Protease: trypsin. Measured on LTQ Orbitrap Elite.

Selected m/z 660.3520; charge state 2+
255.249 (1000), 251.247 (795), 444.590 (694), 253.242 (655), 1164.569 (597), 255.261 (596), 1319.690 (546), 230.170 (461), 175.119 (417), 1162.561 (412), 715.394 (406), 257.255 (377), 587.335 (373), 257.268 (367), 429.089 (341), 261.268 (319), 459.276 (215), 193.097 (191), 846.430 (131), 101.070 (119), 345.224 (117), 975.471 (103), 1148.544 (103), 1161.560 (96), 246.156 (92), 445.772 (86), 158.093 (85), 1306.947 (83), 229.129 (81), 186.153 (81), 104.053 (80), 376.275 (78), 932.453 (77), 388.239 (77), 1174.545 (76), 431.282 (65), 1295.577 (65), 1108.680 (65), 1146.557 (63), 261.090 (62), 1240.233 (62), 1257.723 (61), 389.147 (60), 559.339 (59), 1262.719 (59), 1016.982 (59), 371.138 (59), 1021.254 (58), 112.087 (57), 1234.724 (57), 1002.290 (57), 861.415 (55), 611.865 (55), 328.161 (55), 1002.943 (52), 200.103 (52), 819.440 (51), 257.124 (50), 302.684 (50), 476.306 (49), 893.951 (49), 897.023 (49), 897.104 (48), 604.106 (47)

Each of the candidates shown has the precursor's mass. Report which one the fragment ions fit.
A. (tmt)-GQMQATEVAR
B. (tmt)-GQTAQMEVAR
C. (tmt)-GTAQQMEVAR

C. b and y ion matches: 5 for A, 7 for B and 10 for C.

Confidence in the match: high, 99%
Identified fragments: imm. Q at 101.070, imm. M at 104.053, imm. R-NH3 at 112.087, y1-NH3 at 158.093, y1 at 175.119, y2-NH3 at 229.129, cleaved tag at 230.170, y2 at 246.156, y3 at 345.224, b2 at 388.239, a3 at 431.282, b3 at 459.276, a4 at 559.339, b4 at 587.335, b5 at 715.394, b6 at 846.430, y8 at 932.453, b7 at 975.471, precursor at 1319.690